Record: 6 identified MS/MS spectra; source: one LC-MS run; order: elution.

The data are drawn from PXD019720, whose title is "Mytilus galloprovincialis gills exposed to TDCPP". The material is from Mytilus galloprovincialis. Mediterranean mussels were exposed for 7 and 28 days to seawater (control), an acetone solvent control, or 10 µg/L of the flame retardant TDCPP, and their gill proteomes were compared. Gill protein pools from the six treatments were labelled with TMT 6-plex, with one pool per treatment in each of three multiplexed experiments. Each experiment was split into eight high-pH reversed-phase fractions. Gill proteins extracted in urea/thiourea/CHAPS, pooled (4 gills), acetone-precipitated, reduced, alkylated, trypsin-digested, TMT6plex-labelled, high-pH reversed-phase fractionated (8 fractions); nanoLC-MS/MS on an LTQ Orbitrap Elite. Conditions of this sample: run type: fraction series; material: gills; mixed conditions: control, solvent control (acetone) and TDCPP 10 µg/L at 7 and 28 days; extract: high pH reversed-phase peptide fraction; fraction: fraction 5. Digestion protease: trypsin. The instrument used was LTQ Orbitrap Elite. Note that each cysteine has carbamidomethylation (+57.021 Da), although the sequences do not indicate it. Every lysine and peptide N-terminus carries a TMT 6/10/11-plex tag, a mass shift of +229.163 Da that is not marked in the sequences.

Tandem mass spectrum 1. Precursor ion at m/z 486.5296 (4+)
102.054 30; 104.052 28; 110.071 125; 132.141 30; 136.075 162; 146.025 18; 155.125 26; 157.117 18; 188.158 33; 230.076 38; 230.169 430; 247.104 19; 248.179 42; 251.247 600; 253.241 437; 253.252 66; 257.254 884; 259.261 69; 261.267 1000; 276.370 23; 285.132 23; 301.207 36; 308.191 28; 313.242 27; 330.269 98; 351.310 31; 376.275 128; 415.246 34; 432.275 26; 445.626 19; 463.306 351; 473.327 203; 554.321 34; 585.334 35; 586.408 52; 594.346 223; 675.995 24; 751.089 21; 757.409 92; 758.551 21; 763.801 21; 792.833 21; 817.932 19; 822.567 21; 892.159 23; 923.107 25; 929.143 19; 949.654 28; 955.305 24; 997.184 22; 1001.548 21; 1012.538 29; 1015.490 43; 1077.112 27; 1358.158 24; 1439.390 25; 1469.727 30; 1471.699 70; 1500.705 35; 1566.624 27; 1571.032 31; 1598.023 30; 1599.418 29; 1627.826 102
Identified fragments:
376.28  y1 +K
463.31  y2 +S
594.35  y3 +M
757.41  y4 +Y
1015.49  y6 +EE
301.21  b1 +A
415.25  b2 +N
554.32  b3-17
585.33  b6-17^2
102.05  immonium E
104.05  immonium M
136.08  immonium Y
230.17  tag ion
Matches: {"ANRKEEYMSK": 0.99}
Neutral mass: 1942.089 Da

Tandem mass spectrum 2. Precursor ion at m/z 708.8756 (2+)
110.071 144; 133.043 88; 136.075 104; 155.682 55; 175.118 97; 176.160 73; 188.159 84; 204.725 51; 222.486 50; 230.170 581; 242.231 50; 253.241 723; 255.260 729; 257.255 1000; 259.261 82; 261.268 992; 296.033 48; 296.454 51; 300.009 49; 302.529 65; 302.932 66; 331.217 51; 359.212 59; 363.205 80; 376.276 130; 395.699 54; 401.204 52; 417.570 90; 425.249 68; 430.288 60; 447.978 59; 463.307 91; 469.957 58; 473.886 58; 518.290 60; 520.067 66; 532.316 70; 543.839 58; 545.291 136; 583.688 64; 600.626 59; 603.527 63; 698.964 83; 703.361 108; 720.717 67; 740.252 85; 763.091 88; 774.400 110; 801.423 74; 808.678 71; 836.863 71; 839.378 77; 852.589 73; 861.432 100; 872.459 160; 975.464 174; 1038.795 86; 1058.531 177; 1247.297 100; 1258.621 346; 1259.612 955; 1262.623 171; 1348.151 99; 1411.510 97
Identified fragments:
175.12  y1 +R
801.42  y8
872.46  y9 +A
1058.53  y10 +W
359.21  b1 +E
545.29  b2 +W
703.36  b4 +AS
774.40  b5 +A
861.43  b6 +S
975.46  b7 +N
425.25  y4-17
331.22  a1
230.17  tag ion
Matches: {"EWASASNPIGR": 0.90}
Protein's organism: Mytilus galloprovincialis
Neutral mass: 1415.737 Da

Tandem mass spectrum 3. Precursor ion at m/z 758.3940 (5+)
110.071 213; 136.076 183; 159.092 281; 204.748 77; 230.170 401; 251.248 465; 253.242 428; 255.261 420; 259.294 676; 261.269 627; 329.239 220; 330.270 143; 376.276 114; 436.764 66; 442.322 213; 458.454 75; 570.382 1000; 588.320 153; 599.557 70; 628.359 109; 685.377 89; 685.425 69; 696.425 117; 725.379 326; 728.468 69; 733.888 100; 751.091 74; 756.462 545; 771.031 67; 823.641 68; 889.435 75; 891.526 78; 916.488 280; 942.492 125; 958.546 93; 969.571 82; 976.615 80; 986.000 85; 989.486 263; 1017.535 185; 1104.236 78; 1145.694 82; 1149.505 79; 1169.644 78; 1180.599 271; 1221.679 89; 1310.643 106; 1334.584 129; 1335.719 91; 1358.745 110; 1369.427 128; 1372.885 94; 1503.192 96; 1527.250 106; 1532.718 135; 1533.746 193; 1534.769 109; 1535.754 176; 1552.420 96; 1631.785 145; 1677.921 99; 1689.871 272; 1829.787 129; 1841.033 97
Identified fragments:
376.28  y1 +K
976.62  y4 +NKE
1335.72  y7 +DDE
1689.87  y10 +PQE
942.49  y12^2 +PP
329.24  b1 +V
442.32  b2 +I
570.38  b3 +Q
756.46  b4 +W
916.49  b5 +C
1017.54  b6 +T
1180.60  b7 +Y
728.47  a4
588.32  int(KDD)
685.38  int(KDDP)
725.38  int(HKDD)
110.07  immonium H
136.08  immonium Y
159.09  immonium W
230.17  tag ion
Matches: {"VIQWCTYHKDDPPPQEDDENKEK": 0.99}
Protein's organism: Mytilus galloprovincialis
Neutral mass: 3786.934 Da

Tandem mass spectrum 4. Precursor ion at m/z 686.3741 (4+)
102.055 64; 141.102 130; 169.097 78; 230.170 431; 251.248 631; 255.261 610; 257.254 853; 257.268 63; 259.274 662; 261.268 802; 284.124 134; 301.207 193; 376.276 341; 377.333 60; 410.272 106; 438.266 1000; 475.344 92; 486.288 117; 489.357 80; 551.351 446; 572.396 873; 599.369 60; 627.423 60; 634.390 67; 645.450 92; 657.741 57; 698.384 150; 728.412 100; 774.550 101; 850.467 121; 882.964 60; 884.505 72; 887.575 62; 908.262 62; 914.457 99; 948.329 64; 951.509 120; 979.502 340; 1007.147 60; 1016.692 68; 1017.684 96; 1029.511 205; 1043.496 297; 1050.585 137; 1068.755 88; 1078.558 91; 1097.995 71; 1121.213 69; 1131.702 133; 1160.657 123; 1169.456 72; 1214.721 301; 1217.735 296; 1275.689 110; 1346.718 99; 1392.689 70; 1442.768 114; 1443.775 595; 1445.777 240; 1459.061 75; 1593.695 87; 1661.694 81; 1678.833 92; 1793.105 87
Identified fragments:
376.28  y1 +K
475.34  y2 +V
572.40  y3 +P
1016.69  y5 +SK
1131.70  y6 +D
301.21  b1 +A
438.27  b2 +H
551.35  b3 +L
698.38  b4 +M[Oxidation]
914.46  b6 +SE
1043.50  b7 +E
634.39  b4-64
979.50  b7-64
410.27  a2
284.12  int(PAD)
102.06  immonium E
230.17  tag ion
Matches: {"AHLM[Oxidation]SEEVPADWDSKPVK": 0.99}
Neutral mass: 2741.467 Da

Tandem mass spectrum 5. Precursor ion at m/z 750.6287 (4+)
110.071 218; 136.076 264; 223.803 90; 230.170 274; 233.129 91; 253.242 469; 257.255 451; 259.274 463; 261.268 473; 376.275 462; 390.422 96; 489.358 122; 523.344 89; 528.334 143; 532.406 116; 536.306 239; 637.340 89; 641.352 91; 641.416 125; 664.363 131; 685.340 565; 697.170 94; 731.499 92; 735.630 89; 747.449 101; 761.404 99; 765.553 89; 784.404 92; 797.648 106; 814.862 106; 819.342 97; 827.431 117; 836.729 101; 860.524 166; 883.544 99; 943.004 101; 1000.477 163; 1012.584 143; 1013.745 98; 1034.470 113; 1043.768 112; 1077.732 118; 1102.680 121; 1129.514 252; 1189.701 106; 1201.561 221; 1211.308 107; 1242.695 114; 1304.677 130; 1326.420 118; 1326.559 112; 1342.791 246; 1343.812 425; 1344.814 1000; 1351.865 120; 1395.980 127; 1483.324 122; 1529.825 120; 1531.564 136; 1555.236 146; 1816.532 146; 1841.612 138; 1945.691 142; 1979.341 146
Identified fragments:
376.28  y1 +K
536.31  y2 +C
664.36  y3 +Q
827.43  y4 +Y
685.34  b3 +YYE
784.40  b4 +V
1000.48  b6 +TD
1129.51  b7 +E
761.40  y10-18^2
110.07  immonium H
136.08  immonium Y
230.17  tag ion
Matches: {"YYEVTDEAPYVHYLSLYQCK": 0.90}
Protein's organism: Mytilus galloprovincialis
Neutral mass: 2998.486 Da

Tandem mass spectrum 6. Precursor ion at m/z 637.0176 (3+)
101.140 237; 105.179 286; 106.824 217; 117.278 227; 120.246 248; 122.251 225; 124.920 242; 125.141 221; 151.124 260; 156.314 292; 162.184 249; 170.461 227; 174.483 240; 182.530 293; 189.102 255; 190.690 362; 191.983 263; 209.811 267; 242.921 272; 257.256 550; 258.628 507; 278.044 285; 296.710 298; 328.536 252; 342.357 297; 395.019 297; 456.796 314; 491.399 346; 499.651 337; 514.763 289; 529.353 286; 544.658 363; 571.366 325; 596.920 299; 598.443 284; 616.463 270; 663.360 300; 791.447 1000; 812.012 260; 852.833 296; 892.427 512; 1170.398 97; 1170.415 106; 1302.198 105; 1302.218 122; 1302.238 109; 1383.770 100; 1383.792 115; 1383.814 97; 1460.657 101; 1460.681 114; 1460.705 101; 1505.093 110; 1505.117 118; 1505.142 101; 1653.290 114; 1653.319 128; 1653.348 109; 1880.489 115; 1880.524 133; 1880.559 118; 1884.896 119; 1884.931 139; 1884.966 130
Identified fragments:
663.36  y5
892.43  y7 +ND
571.37  b3 +LEV
791.45  b5 +YG
Matches: {"LEVYGLINDVNFQR": 0.90}
Neutral mass: 1908.031 Da